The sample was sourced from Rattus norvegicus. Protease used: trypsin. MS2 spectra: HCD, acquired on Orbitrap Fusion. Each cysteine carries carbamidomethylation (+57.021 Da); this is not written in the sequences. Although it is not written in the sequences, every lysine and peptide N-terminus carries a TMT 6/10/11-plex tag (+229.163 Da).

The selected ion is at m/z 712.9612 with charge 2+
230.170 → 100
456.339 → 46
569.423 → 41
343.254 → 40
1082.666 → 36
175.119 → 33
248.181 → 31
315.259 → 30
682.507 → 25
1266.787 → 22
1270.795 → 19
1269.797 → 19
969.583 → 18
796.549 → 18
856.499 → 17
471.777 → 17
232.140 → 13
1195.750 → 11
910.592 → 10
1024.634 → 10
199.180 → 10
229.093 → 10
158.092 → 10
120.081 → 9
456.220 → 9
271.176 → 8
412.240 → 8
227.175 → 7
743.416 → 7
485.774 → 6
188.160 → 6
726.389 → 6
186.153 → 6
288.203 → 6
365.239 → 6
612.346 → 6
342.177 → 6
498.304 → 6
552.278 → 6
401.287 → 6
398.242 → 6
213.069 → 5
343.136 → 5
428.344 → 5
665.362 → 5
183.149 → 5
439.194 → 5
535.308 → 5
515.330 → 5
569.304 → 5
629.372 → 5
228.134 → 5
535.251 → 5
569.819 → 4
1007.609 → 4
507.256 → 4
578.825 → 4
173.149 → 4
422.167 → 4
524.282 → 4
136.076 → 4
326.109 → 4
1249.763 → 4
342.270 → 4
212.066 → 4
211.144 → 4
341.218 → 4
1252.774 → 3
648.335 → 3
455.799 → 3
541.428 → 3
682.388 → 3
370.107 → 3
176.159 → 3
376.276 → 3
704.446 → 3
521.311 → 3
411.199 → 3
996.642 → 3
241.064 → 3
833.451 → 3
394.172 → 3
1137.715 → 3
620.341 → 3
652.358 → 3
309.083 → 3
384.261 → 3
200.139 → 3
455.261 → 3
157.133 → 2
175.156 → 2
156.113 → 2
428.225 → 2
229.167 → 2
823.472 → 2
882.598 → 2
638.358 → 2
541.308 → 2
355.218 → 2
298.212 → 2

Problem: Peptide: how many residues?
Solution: Its length is 10 residues.

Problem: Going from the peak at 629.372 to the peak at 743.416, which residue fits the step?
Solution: Gap of 114.044 observed, consistent with residue mass 114.043 for asparagine (N).

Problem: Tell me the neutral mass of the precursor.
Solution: By the relation M = (m/z − 1.00728) × 2, M is 1423.908 Da.

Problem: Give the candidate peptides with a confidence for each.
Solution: ILILNNNLLR (secure)

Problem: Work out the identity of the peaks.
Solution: cleaved tag = 230.17, b2 = 456.34, b3 = 569.42, b1 = 343.25, y9 = 1082.67, y1 = 175.12, a1 = 315.26, b4 = 682.51, y8 = 969.58, b5 = 796.55, y7 = 856.50, b6 = 910.59, b7 = 1024.63, internal-LI-CO = 199.18, internal-NN = 229.09, y1-NH3 = 158.09, internal-LNNN = 456.22, y2-NH3 = 271.18, internal-LI = 227.18, y6 = 743.42, y6-NH3 = 726.39, y2 = 288.20, y5-NH3 = 612.35, internal-LNN = 342.18, y4-NH3 = 498.30, y3 = 401.29, internal-NNN = 343.14, a2 = 428.34, y4 = 515.33, y5 = 629.37, internal-LN = 228.13, b7-NH3 = 1007.61, internal-ILN = 341.22, a3 = 541.43, parent-NH3++ = 704.45, a7 = 996.64, b8 = 1137.72, y3-NH3 = 384.26, internal-LN-CO = 200.14, internal-ILNN = 455.26, a6 = 882.60

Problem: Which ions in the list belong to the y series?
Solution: y1, y2, y3, y4, y5, y6, y7, y8 and y9.

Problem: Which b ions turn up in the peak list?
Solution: b1, b2, b3, b4, b5, b6, b7 and b8.

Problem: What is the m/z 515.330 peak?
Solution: The peak at m/z 515.330 is the ion y4, which here means the last 4 residues (NLLR), charge 1+.

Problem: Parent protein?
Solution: SLIT and NTRK-like family, member 1 (Slitrk1, D3Z8D8), residues 475 to 484.